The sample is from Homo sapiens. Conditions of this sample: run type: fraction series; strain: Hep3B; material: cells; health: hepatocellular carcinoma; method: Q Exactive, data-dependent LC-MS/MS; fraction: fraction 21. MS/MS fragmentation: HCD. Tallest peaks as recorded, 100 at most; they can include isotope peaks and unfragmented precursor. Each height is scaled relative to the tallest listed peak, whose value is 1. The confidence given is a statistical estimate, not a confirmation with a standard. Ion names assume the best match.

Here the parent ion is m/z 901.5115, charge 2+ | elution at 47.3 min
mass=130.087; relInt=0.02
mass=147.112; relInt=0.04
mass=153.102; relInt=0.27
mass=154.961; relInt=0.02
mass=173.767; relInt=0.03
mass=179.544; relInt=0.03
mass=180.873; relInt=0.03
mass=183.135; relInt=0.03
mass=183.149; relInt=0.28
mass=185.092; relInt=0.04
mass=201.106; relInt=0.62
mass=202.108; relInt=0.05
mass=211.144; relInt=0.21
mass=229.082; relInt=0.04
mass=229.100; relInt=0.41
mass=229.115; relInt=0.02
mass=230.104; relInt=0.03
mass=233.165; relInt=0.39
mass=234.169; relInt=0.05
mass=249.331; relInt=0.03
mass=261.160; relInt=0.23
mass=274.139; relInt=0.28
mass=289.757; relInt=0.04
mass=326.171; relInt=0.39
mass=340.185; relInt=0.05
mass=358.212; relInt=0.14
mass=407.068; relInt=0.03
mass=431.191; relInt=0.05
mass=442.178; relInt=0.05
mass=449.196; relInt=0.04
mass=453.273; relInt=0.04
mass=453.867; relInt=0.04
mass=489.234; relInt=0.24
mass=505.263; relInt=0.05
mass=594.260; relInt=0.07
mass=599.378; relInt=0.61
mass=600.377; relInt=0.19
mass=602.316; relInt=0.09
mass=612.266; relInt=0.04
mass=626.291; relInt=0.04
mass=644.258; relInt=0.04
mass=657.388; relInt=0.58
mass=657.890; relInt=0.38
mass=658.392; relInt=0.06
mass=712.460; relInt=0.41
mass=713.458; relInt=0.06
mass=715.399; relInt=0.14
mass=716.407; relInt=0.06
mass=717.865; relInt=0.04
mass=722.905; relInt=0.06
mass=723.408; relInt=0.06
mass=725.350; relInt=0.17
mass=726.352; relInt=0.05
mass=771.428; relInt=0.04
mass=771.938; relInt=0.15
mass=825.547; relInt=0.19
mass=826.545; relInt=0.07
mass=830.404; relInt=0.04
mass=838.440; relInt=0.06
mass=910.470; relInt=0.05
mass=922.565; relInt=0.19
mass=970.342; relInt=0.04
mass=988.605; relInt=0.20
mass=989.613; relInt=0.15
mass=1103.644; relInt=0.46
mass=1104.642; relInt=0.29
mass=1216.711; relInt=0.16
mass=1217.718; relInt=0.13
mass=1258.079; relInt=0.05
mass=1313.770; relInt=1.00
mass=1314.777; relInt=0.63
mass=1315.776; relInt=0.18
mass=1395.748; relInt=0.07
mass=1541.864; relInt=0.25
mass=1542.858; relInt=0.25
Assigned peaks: 147.11 y1 | 599.38 y5 | 712.46 y6 | 825.55 y7 | 988.61 y8 | 1103.64 y9 | 1216.71 y10 | 1313.77 y11 | 657.39 y11^2+ | 722.91 y12^2+ | 1541.86 y13 | 771.43 y13^2+ | 261.16 b2 | 358.21 b3 | 130.09 y1-17 | 233.17 a2 | 183.15 internal-IP-28 | 201.11 internal-PM-28 | 211.14 internal-IP | 229.10 internal-PM | 326.17 internal-PLD | 340.19 internal-LPE | 453.27 internal-ILPE | 489.23 internal-PLDY | 505.26 internal-LDYI | 602.32 internal-PLDYI | 715.40 internal-PLDYIL | 202.11 internal-PM-28 iso1 | 230.10 internal-PM iso1 | 234.17 a2 iso1 | 600.38 y5 iso1 | 657.89 y11^2+ iso1 | 658.39 y11^2+ iso2 | 713.46 y6 iso1 | 716.41 internal-PLDYIL iso1 | 723.41 y12^2+ iso1 | 826.55 y7 iso1 | 989.61 y8 iso1 | 1104.64 y9 iso1 | 1217.72 y10 iso1 | 1314.78 y11 iso1 | 1315.78 y11 iso2 | 1542.86 y13 iso1
Proposed sequence: FIPMPLDYILPELLK, very high, 99%
Precursor mass error: -0.8 ppm | Cleavages seen: 10 of 14 | Source protein: Branched-chain alpha-ketoacid dehydrogenase kinase (BCKDK, O14874) | Organism: Homo sapiens | Residues the ladder does not order: F1-I2, P11-L14